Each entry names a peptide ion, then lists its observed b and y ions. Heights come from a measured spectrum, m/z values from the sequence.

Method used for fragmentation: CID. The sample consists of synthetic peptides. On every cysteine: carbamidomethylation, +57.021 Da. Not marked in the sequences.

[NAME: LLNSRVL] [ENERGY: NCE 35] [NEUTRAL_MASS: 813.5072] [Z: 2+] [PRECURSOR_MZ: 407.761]
#m/z  RelativeIntensity  annotation
588.346  100  y5+
227.175  59  b2+
474.303  10  y4+
683.420  10  b6+
342.214  8  b6++
701.430  5  y6+
341.218  4  b3+
351.219  4  y6++
387.271  4  y3+
584.352  3  b5+
132.102  2  y1+
231.170  2  y2+
294.677  2  y5++
292.679  1  b5++
428.250  1  b4+
//

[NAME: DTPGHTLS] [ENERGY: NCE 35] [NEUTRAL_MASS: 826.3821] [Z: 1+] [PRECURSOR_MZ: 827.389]
#m/z  RelativeIntensity  annotation
611.315  100  y6+
722.347  36  b7+
712.362  24  y7+
609.263  16  b6+
508.215  11  b5+
457.241  6  y4+
514.262  3  y5+
//

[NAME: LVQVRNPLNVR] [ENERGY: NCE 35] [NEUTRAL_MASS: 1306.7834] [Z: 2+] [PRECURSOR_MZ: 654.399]
#m/z  RelativeIntensity  annotation
598.367  100  y5+
712.410  84  y6+
710.431  49  b6+
1133.679  49  b10+
596.388  41  b5+
1034.611  39  b9+
920.568  33  b8+
341.218  25  b3+
597.857  20  y10++
388.230  14  y3+
484.293  12  y8++
548.323  10  y9++
213.160  8  b2+
274.187  8  y2+
501.314  8  y4+
517.809  8  b9++
567.343  8  b10++
440.287  6  b4+
807.484  6  b7+
868.511  4  y7+
355.719  2  b6++
404.245  2  b7++
434.759  2  y7++
//

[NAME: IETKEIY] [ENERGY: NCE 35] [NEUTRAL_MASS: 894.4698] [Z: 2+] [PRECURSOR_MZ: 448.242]
#m/z  RelativeIntensity  annotation
653.350  100  y5+
714.403  46  b6+
243.134  41  b2+
182.081  31  y1+
782.393  14  y6+
344.182  9  b3+
357.705  4  b6++
472.277  4  b4+
552.303  4  y4+
601.319  4  b5+
295.165  2  y2+
//

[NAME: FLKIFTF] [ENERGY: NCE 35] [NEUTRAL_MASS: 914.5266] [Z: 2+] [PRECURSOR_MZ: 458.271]
#m/z  RelativeIntensity  annotation
655.381  100  y5+
750.455  60  b6+
166.086  36  y1+
375.731  29  b6++
414.202  20  y3+
261.160  15  b2+
267.134  13  y2+
384.736  13  y6++
502.339  5  b4+
527.286  2  y4+
649.407  2  b5+
768.465  2  y6+
//

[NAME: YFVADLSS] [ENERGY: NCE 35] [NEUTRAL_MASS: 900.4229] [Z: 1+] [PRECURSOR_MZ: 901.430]
#m/z  RelativeIntensity  annotation
709.356  100  b6+
796.388  56  b7+
596.271  13  b5+
591.298  6  y6+
481.245  4  b4+
492.230  4  y5+
311.139  3  b2+
410.207  3  b3+
//

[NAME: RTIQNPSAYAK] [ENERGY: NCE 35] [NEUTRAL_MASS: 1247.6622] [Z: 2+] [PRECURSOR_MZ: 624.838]
#m/z  RelativeIntensity  annotation
868.464  100  b8+
1102.564  74  b10+
1031.527  67  b9+
613.342  43  b5+
381.213  41  y3+
636.335  24  y6+
499.299  22  b4+
516.267  21  b9++
218.150  16  y2+
452.250  16  y4+
797.426  16  b7+
551.786  10  b10++
750.378  10  y7+
434.735  7  b8++
1092.568  7  y10+
539.282  5  y5+
371.240  3  b3+
710.394  3  b6+
878.437  3  y8+
991.521  3  y9+
307.174  2  b5++
399.217  2  b7++
258.156  1  b2+
//

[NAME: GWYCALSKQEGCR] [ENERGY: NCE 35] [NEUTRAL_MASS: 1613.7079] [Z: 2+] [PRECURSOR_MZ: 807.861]
#m/z  RelativeIntensity  annotation
864.399  100  y7+
686.311  60  y11++
977.483  52  y8+
649.272  48  y5+
1048.520  46  y9+
777.367  43  y6+
604.779  37  y10++
1208.551  32  y10+
392.171  24  y3+
751.323  21  b6+
779.350  21  y12++
521.214  20  y4+
1094.509  14  b9+
1223.551  13  b10+
638.239  11  b5+
640.790  10  b11++
1371.614  10  y11+
1440.604  8  b12+
244.108  7  b2+
407.171  6  b3+
612.279  6  b10++
838.355  6  b7+
335.150  4  y2+
524.764  4  y9++
1280.573  4  b11+
567.202  3  b4+
966.450  3  b8+
389.187  2  y6++
432.703  2  y7++
489.245  2  y8++
547.758  2  b9++
720.805  1  b12++
//

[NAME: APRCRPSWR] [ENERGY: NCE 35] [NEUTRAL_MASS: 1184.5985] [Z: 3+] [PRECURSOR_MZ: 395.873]
#m/z  RelativeIntensity  annotation
545.283  100  y4+
321.169  63  b5++
431.211  39  y6++
506.251  36  b8++
361.198  27  y2+
273.145  19  y4++
448.230  19  y3+
175.119  17  y1+
413.211  14  b7++
485.229  14  b4+
351.196  8  y5++
325.198  5  b3+
509.262  5  y7++
169.097  3  b2+
557.788  2  y8++
641.330  2  b5+
//

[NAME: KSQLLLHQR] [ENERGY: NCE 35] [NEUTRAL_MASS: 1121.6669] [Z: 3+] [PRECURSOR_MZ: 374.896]
#m/z  RelativeIntensity  annotation
497.793  100  y8++
175.119  30  y1+
440.236  30  y3+
553.320  17  y4+
303.178  13  y2+
220.622  10  y3++
277.164  10  y4++
390.248  7  y6++
454.277  7  y7++
457.277  7  b4+
570.361  7  b5+
216.134  3  b2+
333.706  3  y5++
342.226  3  b6++
344.193  3  b3+
410.756  3  b7++
474.785  3  b8++
//

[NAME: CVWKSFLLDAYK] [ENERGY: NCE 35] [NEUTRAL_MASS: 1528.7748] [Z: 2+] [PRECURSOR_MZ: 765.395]
#m/z  RelativeIntensity  annotation
956.509  100  y8+
1270.683  44  y10+
1084.604  39  y9+
635.845  34  y10++
381.213  28  y3+
1149.576  27  b9+
869.477  25  y7+
446.186  23  b3+
722.408  23  y6+
496.240  19  y4+
609.324  17  y5+
1220.613  15  b10+
260.106  14  b2+
1034.549  12  b8+
310.176  11  y2+
575.292  10  b9++
610.810  10  b10++
1383.677  10  b11+
921.465  9  b7+
661.313  7  b5+
574.281  5  b4+
685.379  5  y11++
692.342  5  b11++
808.381  4  b6+
461.236  3  b7++
478.758  2  y8++
542.805  2  y9++
//

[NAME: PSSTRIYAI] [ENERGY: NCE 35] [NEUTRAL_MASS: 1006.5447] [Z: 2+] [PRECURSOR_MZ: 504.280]
#m/z  RelativeIntensity  annotation
438.732  100  b8++
823.467  47  y7+
403.214  46  b7++
805.420  41  b7+
876.457  37  b8+
910.499  29  y8+
642.357  27  b6+
203.139  15  y2+
529.273  15  b5+
185.092  12  b2+
321.682  9  b6++
373.172  9  b4+
366.202  7  y3+
736.435  7  y6+
635.388  5  y5+
265.140  3  b5++
479.286  3  y4+
272.124  2  b3+
368.721  2  y6++
412.237  2  y7++
455.753  2  y8++
318.197  1  y5++
//

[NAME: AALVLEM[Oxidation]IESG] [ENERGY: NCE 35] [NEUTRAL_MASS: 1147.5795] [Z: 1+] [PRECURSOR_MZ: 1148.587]
#m/z  RelativeIntensity  annotation
1073.555  100  b10+
986.523  94  b9+
857.480  91  b8+
744.396  38  b7+
794.360  10  y7+
597.361  7  b6+
681.276  6  y6+
1006.513  5  y9+
552.233  4  y5+
893.428  3  y8+
468.318  2  b5+
1077.550  1  y10+
//

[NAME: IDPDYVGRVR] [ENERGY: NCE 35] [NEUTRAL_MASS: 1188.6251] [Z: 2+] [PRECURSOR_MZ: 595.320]
#m/z  RelativeIntensity  annotation
481.264  100  y8++
375.224  14  y6++
586.378  4  y5+
538.778  1  y9++
//